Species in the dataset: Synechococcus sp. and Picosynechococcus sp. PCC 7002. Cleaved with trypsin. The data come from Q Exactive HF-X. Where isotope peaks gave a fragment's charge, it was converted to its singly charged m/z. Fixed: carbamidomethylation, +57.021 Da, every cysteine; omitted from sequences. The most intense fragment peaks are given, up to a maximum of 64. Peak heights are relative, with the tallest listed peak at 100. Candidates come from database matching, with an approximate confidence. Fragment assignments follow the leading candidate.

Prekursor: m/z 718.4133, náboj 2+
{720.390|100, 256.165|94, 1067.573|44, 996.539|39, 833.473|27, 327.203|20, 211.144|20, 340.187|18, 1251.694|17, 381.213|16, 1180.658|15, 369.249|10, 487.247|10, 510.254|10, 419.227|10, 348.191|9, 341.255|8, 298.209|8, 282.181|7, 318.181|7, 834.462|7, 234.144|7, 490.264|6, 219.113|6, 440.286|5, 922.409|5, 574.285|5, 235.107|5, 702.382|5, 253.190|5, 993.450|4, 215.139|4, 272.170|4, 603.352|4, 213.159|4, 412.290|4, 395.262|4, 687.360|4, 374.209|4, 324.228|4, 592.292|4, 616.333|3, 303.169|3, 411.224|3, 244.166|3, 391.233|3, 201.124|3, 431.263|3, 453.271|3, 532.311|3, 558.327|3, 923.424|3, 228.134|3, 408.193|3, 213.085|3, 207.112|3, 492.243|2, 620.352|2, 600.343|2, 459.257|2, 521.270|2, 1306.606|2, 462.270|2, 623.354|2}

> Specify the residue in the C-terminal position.
Lysine (K)

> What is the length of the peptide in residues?
Residue count: 13.

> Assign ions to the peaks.
234.144: y(2) +SK, 381.213: y(3) +F, 510.254: y(4) +E, 720.390: y(6) +PL, 833.473: y(7) +L, 996.539: y(8) +Y, 1067.573: y(9) +A, 1180.658: y(10) +L, 1251.694: y(11) +A, 256.165: b(3) +AIA, 369.249: b(4) +L, 440.286: b(5) +A, 603.352: b(6) +Y, 492.243: y(4)-H2O, 702.382: y(6)-H2O, 490.264: y(8)-NH3 2+, 341.255: a(4), 412.290: a(5), 207.112: internal AY-CO, 211.144: internal LP, 235.107: internal AY, 324.228: internal LPL, 340.187: internal PLE, 348.191: internal LAY, 374.209: internal YLP, 419.227: internal ALAY, 453.271: internal LPLE, 574.285: internal PLEFS

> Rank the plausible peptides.
AIALAYLPLEFSK (prob. 0.99)

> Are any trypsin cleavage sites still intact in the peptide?
No site was missed.

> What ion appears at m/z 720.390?
Assignment for m/z 720.390: y(6), i.e. the last 6 residues (PLEFSK), charge 1+.

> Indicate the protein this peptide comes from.
Aminomethyltransferase (gcvT, B1XP99, Picosynechococcus sp.), residues 322 to 334.

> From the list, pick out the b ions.
b3, b4, b5 and b6.